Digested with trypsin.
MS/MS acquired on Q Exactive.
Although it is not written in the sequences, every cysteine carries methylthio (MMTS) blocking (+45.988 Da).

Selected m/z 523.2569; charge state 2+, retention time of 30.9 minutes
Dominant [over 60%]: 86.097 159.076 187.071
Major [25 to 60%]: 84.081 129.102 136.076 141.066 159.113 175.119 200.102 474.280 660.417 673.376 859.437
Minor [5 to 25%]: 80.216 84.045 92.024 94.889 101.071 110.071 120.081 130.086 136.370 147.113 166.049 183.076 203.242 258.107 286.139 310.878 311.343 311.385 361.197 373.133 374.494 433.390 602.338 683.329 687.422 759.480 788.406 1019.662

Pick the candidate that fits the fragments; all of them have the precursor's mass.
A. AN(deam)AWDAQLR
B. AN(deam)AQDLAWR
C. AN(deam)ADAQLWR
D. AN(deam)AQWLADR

AN(deam)ADAQLWR, option C. Totals of matched b and y ions: 5 for A, 6 for B, 10 for C and 5 for D.

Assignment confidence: 0.98
Marked peaks: 175.119 -> y1 | 361.197 -> y2 | 474.280 -> y3 | 602.338 -> y4 | 673.376 -> y5 | 788.406 -> y6 | 859.437 -> y7 | 187.071 -> b2 | 258.107 -> b3 | 373.133 -> b4 | 159.076 -> a2 | 200.102 -> AQ internal | 84.045 -> imm(Q-NH3) | 86.097 -> imm(L/I) | 101.071 -> imm(Q)